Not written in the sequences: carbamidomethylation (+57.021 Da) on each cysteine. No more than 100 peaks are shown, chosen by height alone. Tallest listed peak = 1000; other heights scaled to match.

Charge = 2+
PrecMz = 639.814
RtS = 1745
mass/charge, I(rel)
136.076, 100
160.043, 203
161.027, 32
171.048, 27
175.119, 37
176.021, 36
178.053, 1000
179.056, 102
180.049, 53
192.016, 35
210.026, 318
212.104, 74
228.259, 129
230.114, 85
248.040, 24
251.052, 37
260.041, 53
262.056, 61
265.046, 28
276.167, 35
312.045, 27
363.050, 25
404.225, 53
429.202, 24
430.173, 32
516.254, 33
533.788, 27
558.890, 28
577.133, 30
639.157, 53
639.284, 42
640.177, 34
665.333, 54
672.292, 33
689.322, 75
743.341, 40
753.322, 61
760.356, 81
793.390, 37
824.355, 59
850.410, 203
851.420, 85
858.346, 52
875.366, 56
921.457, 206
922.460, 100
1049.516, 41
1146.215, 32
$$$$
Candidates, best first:
- GATQAGQNFGATR (99%)
PTMs: none
Chemical formula: C52H83N19O19
Cleavages seen: 8 of 12
Observed mass: 1277.613 Da
Order not fixed by the main ion series: G1-T3, N8-F9, G10-A11
Explained peaks: y_1 = 175.119; b_3-H2O = 212.104; b_3 = 230.114; y_2 = 276.167; y_4 = 404.225; b_5 = 429.202; y_10-H2O++ = 516.254; y_6 = 665.333; y_7 = 793.390; y_8 = 850.410; y_8 isotope = 851.420; y_9 = 921.457; y_9 isotope = 922.460; y_10 = 1049.516

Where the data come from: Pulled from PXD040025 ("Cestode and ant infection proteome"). The sample under study is from Temnothorax nylanderi. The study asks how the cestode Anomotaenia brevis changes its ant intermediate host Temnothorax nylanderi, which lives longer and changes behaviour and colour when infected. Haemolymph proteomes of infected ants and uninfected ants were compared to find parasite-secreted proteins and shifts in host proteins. Digest: trypsin. Precursors were fragmented using HCD; instrument: Q Exactive HF.